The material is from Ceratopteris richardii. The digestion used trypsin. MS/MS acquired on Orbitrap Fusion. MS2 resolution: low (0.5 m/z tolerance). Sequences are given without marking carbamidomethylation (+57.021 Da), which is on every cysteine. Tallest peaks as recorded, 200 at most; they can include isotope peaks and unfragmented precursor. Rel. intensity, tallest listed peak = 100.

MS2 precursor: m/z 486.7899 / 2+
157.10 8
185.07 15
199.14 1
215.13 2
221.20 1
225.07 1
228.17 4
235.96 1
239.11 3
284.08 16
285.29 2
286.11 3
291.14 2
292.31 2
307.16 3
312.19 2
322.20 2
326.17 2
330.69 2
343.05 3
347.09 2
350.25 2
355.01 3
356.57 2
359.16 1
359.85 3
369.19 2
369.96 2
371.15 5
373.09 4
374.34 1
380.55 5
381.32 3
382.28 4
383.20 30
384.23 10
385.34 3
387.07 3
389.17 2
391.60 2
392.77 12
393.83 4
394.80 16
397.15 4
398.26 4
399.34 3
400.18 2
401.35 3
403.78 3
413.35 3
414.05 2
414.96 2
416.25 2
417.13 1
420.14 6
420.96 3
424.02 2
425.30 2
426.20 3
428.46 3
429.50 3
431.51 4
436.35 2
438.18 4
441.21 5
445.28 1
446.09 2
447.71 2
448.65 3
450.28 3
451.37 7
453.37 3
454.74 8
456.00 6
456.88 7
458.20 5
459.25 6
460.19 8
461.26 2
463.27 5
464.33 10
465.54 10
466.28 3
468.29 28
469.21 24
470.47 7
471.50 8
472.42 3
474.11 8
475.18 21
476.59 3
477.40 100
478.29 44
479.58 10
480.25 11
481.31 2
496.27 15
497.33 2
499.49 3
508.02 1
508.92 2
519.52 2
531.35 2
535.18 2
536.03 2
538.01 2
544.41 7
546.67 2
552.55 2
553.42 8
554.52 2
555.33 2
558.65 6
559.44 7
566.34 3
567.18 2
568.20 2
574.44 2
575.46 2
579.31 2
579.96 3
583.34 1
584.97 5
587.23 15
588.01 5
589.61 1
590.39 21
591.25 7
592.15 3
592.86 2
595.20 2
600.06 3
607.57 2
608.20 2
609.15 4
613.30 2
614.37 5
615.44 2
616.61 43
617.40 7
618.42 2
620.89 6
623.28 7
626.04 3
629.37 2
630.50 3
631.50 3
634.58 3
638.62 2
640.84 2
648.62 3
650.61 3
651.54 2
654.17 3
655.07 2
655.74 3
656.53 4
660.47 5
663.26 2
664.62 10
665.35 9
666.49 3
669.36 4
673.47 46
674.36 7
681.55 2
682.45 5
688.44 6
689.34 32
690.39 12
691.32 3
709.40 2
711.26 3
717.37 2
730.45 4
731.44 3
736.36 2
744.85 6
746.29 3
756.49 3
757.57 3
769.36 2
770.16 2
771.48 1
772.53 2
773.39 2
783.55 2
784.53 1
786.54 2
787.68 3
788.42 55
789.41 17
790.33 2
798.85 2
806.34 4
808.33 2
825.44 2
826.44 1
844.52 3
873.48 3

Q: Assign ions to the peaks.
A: y4 = 420.14; y6 = 590.39; y7 = 689.34; y8 = 788.42; y8^2 = 394.80; b2 = 185.07; b3 = 284.08; b4 = 383.20; b5 = 496.27; b6 = 553.42; b7 = 682.45; a2 = 157.10; a5 = 468.29; b4 isotope = 384.23; b5 isotope = 497.33; b6 isotope = 554.52; y6 isotope = 591.25; y7 isotope = 690.39; y8 isotope = 789.41

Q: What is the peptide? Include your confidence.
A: AIVVIGESGK - 0.99

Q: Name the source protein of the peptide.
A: 3-hydroxyacyl-CoA dehydrogenase (KP509_04G080700, A0A8T2V124), residues 48 to 57.

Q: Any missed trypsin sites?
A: No.

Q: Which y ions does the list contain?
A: y4, y6, y7 and y8.

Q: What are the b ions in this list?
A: b2, b3, b4, b5, b6 and b7.